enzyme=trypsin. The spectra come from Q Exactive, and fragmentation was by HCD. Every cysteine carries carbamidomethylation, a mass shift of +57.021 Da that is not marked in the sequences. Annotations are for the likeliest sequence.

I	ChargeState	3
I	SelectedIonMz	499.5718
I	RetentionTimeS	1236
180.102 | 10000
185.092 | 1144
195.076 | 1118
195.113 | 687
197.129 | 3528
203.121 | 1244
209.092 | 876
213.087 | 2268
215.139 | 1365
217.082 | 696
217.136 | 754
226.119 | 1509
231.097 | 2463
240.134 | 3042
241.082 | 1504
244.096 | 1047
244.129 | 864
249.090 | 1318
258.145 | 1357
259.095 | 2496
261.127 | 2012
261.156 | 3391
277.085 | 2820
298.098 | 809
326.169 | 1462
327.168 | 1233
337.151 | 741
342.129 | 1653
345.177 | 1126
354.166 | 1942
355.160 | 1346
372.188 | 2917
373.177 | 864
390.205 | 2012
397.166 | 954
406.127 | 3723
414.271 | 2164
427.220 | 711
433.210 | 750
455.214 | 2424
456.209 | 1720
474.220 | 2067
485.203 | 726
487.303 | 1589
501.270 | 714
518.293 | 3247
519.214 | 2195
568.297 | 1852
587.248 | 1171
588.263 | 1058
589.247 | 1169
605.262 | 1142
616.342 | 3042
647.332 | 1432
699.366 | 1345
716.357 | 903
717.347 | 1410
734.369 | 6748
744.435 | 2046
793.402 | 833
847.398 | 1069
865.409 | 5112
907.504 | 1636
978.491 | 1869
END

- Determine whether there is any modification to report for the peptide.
  Yes, the peptide is modified: oxidation on M2.

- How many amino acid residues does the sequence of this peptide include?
  A total of 12 residues.

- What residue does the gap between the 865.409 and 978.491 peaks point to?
  gap=113.082; residue=leucine or isoleucine (L/I); residue mass=113.084

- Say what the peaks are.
  b2-CH4SO = 197.129, y2-NH3 = 244.129, b2 = 261.127, y2 = 261.156, b3-CH4SO = 326.169, internal SEK-H2O = 327.168, internal SEK = 345.177, y3-H2O = 372.188, internal M(+15.99)EE = 406.127, y7++ = 433.210, b4-CH4SO = 455.214, internal SEKE = 474.220, y4-NH3 = 501.270, y4 = 518.293, b4 = 519.214, b5-CH4SO = 568.297, y5 = 647.332, y6-H2O = 716.357, y6-NH3 = 717.347, y6 = 734.369, y7-H2O = 847.398, y7 = 865.409, y8 = 978.491

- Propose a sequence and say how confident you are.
  LM(+15.99)EEIMSEKENK, 0.99